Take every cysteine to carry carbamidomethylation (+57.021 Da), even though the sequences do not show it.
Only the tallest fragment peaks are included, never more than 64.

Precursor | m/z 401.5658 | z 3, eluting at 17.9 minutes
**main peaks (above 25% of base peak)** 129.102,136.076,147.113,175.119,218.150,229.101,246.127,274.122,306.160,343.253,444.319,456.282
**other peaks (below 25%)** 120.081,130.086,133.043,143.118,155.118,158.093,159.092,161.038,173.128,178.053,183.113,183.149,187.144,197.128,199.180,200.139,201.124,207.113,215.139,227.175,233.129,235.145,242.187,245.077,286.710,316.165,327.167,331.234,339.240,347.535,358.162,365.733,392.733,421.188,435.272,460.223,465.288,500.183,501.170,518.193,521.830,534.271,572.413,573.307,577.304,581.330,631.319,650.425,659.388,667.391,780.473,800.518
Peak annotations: 147.113 y1 +K, 218.150 y2 +A, 331.234 y3 +L, 444.319 y4 +L, 572.413 y5 +K, 286.710 y5^2, 343.253 y6^2 +L, 800.518 y7 +D, 465.288 y8^2 +E, 521.830 y9^2 +I, 274.122 b2 +CI, 518.193 b4 +ED, 129.102 y1-H2O, 130.086 y1-NH3, 200.139 y2-H2O, 201.124 y2-NH3, 456.282 y8-H2O^2, 500.183 b4-H2O, 133.043 a1, 246.127 a2, 199.180 internal LL-CO, 227.175 internal LL, 242.187 internal LK, 245.077 internal ED, 358.162 internal IED
Candidate sequences:
1. CIEDLKLLAK 0.99
Mods: only the fixed ones | Intensity explained: 57% | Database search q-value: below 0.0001 | Residues whose order the peaks leave open: none

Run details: Organism of origin: Mus musculus. Sample conditions: material: chromatoid body from testis; genotype: Smg6 germ-cell conditional knockout (Ngn3-Cre); extract: DDX4 immunoprecipitation (chromatoid body isolation). Proteolysis was carried out with trypsin. Measured on LTQ Orbitrap Elite (HCD).